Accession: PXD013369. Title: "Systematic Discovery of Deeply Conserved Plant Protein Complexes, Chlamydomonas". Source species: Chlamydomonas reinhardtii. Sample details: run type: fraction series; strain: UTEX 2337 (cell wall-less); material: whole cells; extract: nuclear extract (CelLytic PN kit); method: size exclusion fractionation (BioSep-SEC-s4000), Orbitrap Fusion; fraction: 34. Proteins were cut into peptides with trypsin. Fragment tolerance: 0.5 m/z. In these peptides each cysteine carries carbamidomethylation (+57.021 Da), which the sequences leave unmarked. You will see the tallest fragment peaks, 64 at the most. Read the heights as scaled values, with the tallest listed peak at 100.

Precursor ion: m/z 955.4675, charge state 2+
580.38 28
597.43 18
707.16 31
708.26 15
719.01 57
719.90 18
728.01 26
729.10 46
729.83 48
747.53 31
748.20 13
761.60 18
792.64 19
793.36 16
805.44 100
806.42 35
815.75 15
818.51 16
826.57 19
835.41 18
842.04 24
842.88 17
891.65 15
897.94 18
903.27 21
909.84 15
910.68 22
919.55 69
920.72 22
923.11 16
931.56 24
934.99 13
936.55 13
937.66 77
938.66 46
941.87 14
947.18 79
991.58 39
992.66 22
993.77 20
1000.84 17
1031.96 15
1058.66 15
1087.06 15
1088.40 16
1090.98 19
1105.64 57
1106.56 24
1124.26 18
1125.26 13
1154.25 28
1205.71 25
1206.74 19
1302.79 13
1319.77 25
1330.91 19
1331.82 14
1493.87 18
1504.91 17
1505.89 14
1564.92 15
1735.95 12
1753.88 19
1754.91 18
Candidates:
1. AVAFGQNFRNPQYANGR (99%)
Intensity explained: 33%
Backbone bonds with an ion: 8 of 16
Stretches of unproven order: A1-F4, G5-F8, P11-Q12, N15-G16
Marked peaks:
| m/z | ion |
|---|---|
| 805.44 | y7 |
| 919.55 | y8 |
| 1105.64 | b10 |
| 991.58 | b9 |
| 806.42 | y7 isotope |
| 747.53 | b13^2 |
| 580.38 | y5 |
| 1106.56 | b10 isotope |
| 992.66 | b9 isotope |
| 920.72 | y8 isotope |
| 1493.87 | b13 |
| 761.60 | y13^2 |
| 835.41 | b8 |
| 818.51 | b8-NH3 |
| 1564.92 | b14 |
| 1302.79 | a12 |
| 1735.95 | b16 |